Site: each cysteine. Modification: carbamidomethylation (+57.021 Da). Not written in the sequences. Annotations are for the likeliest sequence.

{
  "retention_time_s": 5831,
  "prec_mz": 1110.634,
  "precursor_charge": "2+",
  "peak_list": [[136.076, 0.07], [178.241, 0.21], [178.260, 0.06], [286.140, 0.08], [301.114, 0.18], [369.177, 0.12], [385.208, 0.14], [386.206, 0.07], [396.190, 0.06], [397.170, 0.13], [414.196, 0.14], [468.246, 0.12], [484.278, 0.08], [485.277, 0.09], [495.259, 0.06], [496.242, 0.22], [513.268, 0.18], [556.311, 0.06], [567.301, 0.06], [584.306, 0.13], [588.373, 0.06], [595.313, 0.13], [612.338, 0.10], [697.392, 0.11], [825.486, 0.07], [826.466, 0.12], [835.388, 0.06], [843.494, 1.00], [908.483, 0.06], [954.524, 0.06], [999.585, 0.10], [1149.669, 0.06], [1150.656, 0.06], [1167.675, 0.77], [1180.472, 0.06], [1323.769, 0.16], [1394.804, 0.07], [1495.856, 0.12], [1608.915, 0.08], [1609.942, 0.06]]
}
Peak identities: 588.373 = y5+, 843.494 = y8+ +PGT, 999.585 = y10+ +GV, 1167.675 = y12+ +PA, 1323.769 = y14+ +GV, 1394.804 = y15+ +A, 1495.856 = y16+ +T, 1608.915 = y17+ +I, 301.114 = b3+ +QGD, 414.196 = b4+ +L, 513.268 = b5+ +V, 612.338 = b6+ +V, 826.466 = b8+ +IT, 954.524 = b10+ +AG, 1150.656 = b12+ +VP, 825.486 = y8-H2O+, 1149.669 = y12-H2O+, 396.190 = b4-H2O+, 397.170 = b4-NH3+, 495.259 = b5-H2O+, 496.242 = b5-NH3+, 595.313 = b6-NH3+, 386.206 = a4+, 286.140 = int. GDL, 385.208 = int. GDLV, 584.306 = int. PGTTNL
What it could be:
#1 QGDLVVITAGVPAGVPGTTNLLK, confident
PTMs: none
Calculated monoisotopic mass: 2219.2525 Da
Explained intensity: 78%
Bond coverage: 13 of 22
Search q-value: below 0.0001
Order taken from the database: Q1-D3, G14-V15, P16-T18, T19-K23

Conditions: The material is from Moorella thermoacetica ATCC 39073. Sample conditions: strain: ATCC 39073. The enzyme used for digestion was trypsin. Instrument: Orbitrap Fusion Lumos (fragmentation by HCD).